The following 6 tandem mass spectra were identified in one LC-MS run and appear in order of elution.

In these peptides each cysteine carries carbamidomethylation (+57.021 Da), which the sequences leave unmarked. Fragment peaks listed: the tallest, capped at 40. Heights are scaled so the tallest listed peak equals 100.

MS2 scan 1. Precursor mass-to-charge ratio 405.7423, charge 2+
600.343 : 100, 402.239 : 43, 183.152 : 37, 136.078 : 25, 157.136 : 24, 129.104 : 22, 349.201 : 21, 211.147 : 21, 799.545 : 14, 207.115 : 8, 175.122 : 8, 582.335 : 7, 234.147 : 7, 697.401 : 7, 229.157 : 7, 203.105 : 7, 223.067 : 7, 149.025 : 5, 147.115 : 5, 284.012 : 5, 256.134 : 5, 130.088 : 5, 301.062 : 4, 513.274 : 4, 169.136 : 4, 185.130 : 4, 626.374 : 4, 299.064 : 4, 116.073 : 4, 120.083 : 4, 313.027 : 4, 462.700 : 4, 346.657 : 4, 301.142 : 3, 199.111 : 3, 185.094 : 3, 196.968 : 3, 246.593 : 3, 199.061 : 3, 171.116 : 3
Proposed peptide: LPPTPASK [99%]
Formula: C37H63N9O11; Explained intensity: 63%; Cleavages seen: 5 of 7
Annotation:
  147.115 y1 +K
  234.147 y2 +S
  402.239 y4 +PA
  600.343 y6 +PT
  697.401 y7 +P
  349.201 y7²⁺
  211.147 b2 +LP
  129.104 y1-H2O
  130.088 y1-NH3
  582.335 y6-H2O
  183.152 a2
  171.116 int. PT-CO
  199.111 int. PT
  256.134 int. PAS

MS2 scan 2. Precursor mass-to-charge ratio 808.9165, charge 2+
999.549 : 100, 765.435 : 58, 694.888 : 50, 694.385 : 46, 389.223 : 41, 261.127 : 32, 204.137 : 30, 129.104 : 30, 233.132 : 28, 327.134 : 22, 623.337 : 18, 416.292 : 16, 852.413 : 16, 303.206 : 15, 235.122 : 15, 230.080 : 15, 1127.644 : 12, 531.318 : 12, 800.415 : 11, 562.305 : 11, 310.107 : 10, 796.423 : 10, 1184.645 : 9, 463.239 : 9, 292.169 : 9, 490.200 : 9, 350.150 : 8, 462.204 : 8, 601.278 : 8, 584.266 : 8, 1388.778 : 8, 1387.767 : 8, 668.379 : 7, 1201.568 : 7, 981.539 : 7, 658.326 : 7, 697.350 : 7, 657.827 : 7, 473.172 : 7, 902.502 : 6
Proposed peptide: NDPYKPHPHDLVGK [99%]
Formula: C73H109N21O21; Explained intensity: 96%; Cleavages seen: 11 of 13
Annotation:
  204.137 y2 +GK
  303.206 y3 +V
  416.292 y4 +L
  531.318 y5 +D
  668.379 y6 +H
  765.435 y7 +P
  902.502 y8 +H
  999.549 y9 +P
  1127.644 y10 +K
  1387.767 y12 +PY
  694.385 y12²⁺
  230.080 b2 +ND
  327.134 b3 +P
  490.200 b4 +Y
  852.413 b7 +KPH
  601.278 b10²⁺ +PHD
  657.827 b11²⁺ +L
  129.104 y1-H2O
  981.539 y9-H2O
  310.107 b3-NH3
  473.172 b4-NH3
  462.204 a4
  800.415 prec-NH3²⁺
  233.132 int. PY-CO
  235.122 int. PH
  261.127 int. PY
  292.169 int. YK
  350.150 int. PHD
  389.223 int. PYK
  463.239 int. PHDL
  562.305 int. PHDLV
  584.266 int. PHPHD
  623.337 int. PYKPH
  697.350 int. PHPHDL
  658.326 b11²⁺+i
  694.888 y12²⁺+i
  1388.778 y12+i

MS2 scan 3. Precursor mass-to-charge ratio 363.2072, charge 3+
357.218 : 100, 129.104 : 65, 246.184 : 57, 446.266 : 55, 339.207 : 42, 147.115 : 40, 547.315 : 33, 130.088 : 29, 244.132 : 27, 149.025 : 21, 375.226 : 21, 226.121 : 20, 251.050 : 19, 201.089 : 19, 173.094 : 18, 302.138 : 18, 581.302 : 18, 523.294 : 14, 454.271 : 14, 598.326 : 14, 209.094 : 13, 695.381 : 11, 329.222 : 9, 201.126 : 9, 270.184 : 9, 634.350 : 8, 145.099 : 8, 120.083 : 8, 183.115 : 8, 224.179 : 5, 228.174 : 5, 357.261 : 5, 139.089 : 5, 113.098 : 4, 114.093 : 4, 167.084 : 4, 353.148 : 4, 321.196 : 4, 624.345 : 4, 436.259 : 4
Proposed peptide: DKLPSTAEVK [99%]
Formula: C47H82N12O17; Explained intensity: 80%; Cleavages seen: 8 of 9
Annotation:
  147.115 y1 +K
  246.184 y2 +V
  375.226 y3 +E
  446.266 y4 +A
  547.315 y5 +T
  634.350 y6 +S
  244.132 b2 +DK
  357.218 b3 +L
  454.271 b4 +P
  129.104 y1-H2O
  130.088 y1-NH3
  228.174 y2-H2O
  226.121 b2-H2O
  339.207 b3-H2O
  436.259 b4-H2O
  523.294 b5-H2O
  624.345 b6-H2O
  695.381 b7-H2O
  329.222 a3
  145.099 int. TA-CO
  173.094 int. TA
  201.089 int. AE
  302.138 int. TAE

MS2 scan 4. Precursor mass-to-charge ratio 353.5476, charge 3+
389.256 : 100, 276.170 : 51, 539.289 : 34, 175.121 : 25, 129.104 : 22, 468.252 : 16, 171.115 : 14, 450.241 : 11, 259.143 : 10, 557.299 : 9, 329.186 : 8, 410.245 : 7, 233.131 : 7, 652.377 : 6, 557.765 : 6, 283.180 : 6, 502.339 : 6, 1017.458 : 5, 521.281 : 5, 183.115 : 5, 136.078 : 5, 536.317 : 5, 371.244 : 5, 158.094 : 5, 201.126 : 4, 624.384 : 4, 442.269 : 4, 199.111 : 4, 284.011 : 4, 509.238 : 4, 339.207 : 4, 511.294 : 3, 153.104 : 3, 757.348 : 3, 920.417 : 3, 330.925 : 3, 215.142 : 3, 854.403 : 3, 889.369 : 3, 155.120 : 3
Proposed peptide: EVKEAIITR [99%]
Formula: C46H83N13O15; Explained intensity: 68%; Cleavages seen: 4 of 8
Annotation:
  175.121 y1 +R
  276.170 y2 +T
  389.256 y3 +I
  502.339 y4 +I
  557.299 b5
  158.094 y1-NH3
  259.143 y2-NH3
  371.244 y3-H2O
  339.207 b3-H2O
  468.252 b4-H2O
  539.289 b5-H2O
  652.377 b6-H2O
  201.126 a2
  215.142 int. IT
  329.186 int. KEA
  442.269 int. KEAI

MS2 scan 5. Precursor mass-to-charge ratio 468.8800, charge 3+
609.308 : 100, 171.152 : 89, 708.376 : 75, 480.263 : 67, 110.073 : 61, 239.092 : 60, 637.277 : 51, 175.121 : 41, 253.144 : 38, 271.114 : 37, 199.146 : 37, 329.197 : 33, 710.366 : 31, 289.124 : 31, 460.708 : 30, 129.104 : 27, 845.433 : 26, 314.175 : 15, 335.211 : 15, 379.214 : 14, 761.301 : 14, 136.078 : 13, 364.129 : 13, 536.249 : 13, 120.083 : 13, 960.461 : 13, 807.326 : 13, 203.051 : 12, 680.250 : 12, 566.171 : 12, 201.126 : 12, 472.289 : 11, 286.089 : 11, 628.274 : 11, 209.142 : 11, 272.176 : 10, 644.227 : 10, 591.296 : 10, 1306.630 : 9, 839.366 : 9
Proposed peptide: (carb)-LCQDHVETGFR [90%]
Formula: C58H89N19O20S; Explained intensity: 42%; Cleavages seen: 7 of 10
Annotation:
  175.121 y1 +R
  379.214 y3 +GF
  480.263 y4 +T
  609.308 y5 +E
  708.376 y6 +V
  845.433 y7 +H
  960.461 y8 +D
  591.296 y5-H2O
  536.249 y9-NH3²⁺
  680.250 b5-NH3
  129.104 a1
  110.073 imm(H)
  120.083 imm(F)

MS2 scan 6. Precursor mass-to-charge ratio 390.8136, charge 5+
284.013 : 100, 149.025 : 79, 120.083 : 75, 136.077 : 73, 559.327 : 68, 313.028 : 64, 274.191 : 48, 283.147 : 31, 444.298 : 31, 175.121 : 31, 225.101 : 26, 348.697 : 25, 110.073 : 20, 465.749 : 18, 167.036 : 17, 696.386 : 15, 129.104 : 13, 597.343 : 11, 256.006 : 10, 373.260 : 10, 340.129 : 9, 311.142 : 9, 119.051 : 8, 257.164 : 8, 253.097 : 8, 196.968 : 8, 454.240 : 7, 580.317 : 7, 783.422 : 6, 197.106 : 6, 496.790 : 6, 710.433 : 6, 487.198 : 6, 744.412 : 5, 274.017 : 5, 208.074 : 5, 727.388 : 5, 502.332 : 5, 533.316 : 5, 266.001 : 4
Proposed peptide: YFKKEPNLFSHDAVVR [99%]
Formula: C91H136N24O24; Explained intensity: 60%; Cleavages seen: 10 of 15
Annotation:
  175.121 y1 +R
  274.191 y2 +V
  373.260 y3 +V
  444.298 y4 +A
  559.327 y5 +D
  696.386 y6 +H
  348.697 y6²⁺
  783.422 y7 +S
  465.749 y8²⁺ +F
  311.142 b2 +YF
  454.240 b7²⁺
  257.164 y2-NH3
  283.147 a2
  197.106 int. SH-CO
  225.101 int. SH
  253.097 int. HD
  340.129 int. SHD
  487.198 int. FSHD
  533.316 int. FKKE
  110.073 imm(H)
  120.083 imm(F)
  136.077 imm(Y)

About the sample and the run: The analysed material came from Homo sapiens. Protease: trypsin. How were the ions fragmented? By HCD.